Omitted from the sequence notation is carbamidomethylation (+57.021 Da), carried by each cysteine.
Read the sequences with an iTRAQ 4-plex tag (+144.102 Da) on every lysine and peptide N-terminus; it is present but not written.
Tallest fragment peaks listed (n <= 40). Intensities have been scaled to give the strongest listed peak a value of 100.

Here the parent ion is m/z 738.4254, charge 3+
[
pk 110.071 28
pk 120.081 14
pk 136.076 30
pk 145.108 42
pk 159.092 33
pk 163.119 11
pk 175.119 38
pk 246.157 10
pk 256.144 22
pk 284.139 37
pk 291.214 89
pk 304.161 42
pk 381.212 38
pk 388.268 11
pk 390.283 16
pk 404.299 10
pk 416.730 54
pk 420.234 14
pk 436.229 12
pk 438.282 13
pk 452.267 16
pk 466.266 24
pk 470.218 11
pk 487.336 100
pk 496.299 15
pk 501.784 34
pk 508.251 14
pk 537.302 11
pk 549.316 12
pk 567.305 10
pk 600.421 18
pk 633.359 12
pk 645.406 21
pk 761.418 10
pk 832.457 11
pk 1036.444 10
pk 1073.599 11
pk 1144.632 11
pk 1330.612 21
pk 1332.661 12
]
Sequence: THIHQAVAAAPWWLPVK, secure
Precursor mass error: +1.4 ppm; Explained intensity: 69%; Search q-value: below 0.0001; Source protein: Formylglycine-generating enzyme (Sumf1, Q8R0F3); Species: Mus musculus; Order not fixed by the main ion series: H2-I3, P11-W13
Peak labels:
y1 291.21
y2 390.28
y3 487.34
y4 600.42
b1 246.16
b3 496.30
b4 633.36
b5 761.42
b5++ 381.21
b6 832.46
b6++ 416.73
b7++ 466.27
b8++ 501.78
b9 1073.60
b9++ 537.30
b10 1144.63
internal PW-CO 256.14
internal PW 284.14
internal HQAV 436.23
internal PWW 470.22
imm H 110.07
imm W 159.09
cleaved tag 145.11

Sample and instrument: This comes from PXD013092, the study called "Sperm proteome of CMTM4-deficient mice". The sample was obtained from Mus musculus. Recorded for this sample: material: sperm; itraq mix: Cmtm4 knockout and wild type. Proteins were proteolysed with trypsin. For these measurements the instrument was Q Exactive.